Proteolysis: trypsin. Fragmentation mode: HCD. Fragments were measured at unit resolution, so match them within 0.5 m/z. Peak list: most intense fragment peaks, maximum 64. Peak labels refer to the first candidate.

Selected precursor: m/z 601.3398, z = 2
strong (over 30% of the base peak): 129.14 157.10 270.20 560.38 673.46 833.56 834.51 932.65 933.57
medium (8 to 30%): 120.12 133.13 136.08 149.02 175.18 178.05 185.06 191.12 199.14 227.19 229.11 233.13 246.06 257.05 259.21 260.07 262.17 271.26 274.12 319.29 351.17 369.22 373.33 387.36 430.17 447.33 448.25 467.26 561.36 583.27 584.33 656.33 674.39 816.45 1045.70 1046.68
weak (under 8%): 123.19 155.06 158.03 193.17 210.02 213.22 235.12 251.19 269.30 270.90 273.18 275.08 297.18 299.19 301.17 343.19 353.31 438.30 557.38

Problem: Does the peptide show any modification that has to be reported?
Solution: Nope.

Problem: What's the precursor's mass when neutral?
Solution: The value is 1200.665 Da, the product of (m/z − 1.00728) and 2.

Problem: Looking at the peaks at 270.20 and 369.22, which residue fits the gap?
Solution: A gap of 99.02 fits valine (V), residue mass 99.07.

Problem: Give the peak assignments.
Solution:
* 129.14 = a1+
* 233.13 = y2-H2O+
* 251.19 = y2+
* 270.20 = b2+
* 319.29 = y5++
* 351.17 = b3-H2O+
* 369.22 = b3+
* 816.45 = y7-NH3+
* 833.56 = y7+
* 834.51 = y7+ M+1
* 932.65 = y8+
* 933.57 = y8+ M+1
* 1045.70 = y9+
* 1046.68 = y9+ M+1

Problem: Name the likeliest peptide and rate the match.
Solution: RLVVPRETTM
Reliability: very high, 99%

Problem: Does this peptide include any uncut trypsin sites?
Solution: 2, namely after R1 and R6.

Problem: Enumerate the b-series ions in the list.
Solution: b2 and b3.